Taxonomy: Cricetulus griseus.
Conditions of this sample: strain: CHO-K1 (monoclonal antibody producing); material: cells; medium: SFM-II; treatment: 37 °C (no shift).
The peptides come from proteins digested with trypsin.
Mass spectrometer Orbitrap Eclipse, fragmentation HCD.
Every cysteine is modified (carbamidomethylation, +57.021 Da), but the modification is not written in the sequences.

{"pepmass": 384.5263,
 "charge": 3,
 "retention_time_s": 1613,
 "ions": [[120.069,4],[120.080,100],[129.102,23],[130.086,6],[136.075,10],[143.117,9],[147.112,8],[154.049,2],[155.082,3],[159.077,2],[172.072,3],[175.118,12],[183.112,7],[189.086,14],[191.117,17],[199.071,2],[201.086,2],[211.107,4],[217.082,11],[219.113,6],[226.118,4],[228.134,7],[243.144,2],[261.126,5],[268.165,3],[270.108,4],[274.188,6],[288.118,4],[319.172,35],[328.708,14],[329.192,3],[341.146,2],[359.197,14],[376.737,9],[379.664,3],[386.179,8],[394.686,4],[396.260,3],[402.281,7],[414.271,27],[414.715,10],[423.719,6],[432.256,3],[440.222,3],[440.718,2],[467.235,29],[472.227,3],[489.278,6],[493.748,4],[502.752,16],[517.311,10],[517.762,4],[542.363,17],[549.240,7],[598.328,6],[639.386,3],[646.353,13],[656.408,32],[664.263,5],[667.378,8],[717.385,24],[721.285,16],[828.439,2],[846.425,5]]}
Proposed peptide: FASEAEDKVR
Est. probability: 99%
Modifications: none
Monoisotopic mass: 1150.5619 Da
Precursor error: -4.1 ppm
Backbone bonds with an ion: 9 of 9
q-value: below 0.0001
Observed mass: 1150.557 Da
Order taken from the database: none
Peaks accounted for:
120.080	immonium F
159.077	AS internal
175.118	y(1)
189.086	SE-CO internal
191.117	a(2)
199.071	SE-H2O internal
201.086	EA internal
217.082	SE internal
219.113	b(2)
270.108	ASE-H2O internal
274.188	y(2)
288.118	ASE internal
359.197	y(6)^2+
402.281	y(3)
414.715	y(7)-H2O^2+
423.719	y(7)^2+
467.235	y(8)^2+
493.748	y(9)-H2O^2+
502.752	y(9)^2+
517.311	y(4)
646.353	y(5)
717.385	y(6)
846.425	y(7)
Likely also present: GRGDYDGIGSR, charge 3, m/z 384.85; its peaks: y(3) 319.172, b(4) 386.179, y(4) 432.256, y(5) 489.278, b(5) 549.240, b(7) 721.285